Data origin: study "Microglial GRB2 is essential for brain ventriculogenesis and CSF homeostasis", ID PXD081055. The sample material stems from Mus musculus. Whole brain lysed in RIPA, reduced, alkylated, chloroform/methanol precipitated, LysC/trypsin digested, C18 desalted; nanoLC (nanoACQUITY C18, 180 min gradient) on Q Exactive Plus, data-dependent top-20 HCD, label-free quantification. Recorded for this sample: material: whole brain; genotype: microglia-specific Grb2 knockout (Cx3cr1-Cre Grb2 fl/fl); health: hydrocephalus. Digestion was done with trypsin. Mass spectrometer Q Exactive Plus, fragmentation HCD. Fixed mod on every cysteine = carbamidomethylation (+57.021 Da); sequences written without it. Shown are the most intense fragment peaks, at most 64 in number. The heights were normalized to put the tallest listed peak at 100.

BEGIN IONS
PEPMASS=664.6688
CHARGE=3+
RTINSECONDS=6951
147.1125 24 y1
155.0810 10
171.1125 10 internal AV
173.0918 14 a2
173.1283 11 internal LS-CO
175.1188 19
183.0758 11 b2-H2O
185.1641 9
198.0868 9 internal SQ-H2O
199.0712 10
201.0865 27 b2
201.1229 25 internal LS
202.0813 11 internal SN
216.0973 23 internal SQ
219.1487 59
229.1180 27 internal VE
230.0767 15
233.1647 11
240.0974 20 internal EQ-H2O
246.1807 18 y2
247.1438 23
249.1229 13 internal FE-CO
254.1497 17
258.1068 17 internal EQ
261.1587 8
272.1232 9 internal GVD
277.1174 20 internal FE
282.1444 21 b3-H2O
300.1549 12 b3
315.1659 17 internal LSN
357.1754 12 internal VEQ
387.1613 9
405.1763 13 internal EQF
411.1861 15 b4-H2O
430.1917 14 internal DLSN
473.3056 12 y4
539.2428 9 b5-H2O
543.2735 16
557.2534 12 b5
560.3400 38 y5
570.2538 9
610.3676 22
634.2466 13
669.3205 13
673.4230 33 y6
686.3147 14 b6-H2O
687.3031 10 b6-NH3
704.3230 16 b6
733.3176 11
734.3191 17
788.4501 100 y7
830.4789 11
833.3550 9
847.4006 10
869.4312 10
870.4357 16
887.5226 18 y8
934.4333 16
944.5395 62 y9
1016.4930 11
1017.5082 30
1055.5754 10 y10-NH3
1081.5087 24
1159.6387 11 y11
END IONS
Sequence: EAVEQFESQGVDLSNIVK, probability 0.99
Modified residues: none
Molecular formula: C86H138N22O32
Calculated monoisotopic mass: 1990.9848 Da
Share of listed intensity explained: 63%
Backbone bonds with an ion: 13 of 17
Taxon: Mus musculus
Order not shown by the fragments: E1-A2, E4-Q5, S8-Q9, N15-I16